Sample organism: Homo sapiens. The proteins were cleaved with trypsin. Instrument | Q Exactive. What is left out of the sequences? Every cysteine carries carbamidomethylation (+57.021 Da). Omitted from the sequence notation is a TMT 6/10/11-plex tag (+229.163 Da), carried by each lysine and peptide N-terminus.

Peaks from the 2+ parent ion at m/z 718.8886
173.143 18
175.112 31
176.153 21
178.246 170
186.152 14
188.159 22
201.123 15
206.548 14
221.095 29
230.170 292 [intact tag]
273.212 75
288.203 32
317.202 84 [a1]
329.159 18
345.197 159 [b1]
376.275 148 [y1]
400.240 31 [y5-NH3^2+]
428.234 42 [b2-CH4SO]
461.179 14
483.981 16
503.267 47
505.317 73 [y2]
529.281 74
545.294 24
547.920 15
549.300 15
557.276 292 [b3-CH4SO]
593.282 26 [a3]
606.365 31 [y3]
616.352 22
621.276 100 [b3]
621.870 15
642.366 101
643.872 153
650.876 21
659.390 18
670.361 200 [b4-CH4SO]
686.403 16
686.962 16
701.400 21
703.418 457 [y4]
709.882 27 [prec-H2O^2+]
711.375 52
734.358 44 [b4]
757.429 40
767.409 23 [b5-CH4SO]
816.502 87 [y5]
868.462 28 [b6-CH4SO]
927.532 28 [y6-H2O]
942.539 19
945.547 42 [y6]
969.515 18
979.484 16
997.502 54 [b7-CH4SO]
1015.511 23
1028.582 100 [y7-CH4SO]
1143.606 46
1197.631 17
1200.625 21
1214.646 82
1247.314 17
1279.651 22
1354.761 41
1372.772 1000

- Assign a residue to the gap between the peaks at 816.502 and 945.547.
  The residue mass of glutamate (E) is 129.043, which matches the gap of 129.045.

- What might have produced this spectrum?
  DM[+15.9949]ELPTEK (confident)